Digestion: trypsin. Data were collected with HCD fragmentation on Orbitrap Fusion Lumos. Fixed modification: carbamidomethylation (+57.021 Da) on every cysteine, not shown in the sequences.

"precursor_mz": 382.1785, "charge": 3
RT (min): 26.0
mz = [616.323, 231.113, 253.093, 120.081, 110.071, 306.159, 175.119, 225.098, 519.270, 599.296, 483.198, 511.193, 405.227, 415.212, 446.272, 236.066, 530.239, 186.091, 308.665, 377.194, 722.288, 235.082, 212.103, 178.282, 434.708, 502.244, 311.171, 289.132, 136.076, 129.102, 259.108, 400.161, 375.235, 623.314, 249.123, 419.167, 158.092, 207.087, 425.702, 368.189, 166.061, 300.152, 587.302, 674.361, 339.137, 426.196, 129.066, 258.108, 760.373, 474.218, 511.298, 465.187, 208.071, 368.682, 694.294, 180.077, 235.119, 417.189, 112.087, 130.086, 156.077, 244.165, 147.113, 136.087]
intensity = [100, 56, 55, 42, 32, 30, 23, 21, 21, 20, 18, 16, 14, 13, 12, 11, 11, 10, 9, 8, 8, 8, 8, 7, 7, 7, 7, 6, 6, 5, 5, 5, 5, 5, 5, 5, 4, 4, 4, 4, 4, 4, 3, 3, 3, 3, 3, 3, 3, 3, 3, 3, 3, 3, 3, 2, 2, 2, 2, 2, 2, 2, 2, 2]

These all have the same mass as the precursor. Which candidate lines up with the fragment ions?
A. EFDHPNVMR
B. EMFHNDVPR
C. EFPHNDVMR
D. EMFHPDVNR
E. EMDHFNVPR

Option: A; peptide: EFDHPNVMR. Count the b and y ions that match: 8 for A, 1 for B, 4 for C, 1 for D and 1 for E.

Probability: 0.99
Ions assigned: 175.119 -> y1 | 306.159 -> y2 | 405.227 -> y3 | 519.270 -> y4 | 616.323 -> y5 | 308.665 -> y5 2+ | 377.194 -> y6 2+ | 434.708 -> y7 2+ | 158.092 -> y1-NH3 | 289.132 -> y2-NH3 | 502.244 -> y4-NH3 | 599.296 -> y5-NH3 | 300.152 -> y5-NH3 2+ | 368.682 -> y6-NH3 2+ | 425.702 -> y7-H2O 2+ | 426.196 -> y7-NH3 2+ | 259.108 -> b2-H2O | 511.193 -> b4-H2O | 722.288 -> b6-H2O | 249.123 -> a2 | 212.103 -> internal PN | 225.098 -> internal DH-CO | 235.119 -> internal HP | 253.093 -> internal DH | 311.171 -> internal PNV | 400.161 -> internal FDH | 110.071 -> imm(H) | 112.087 -> imm(R-NH3) | 120.081 -> imm(F)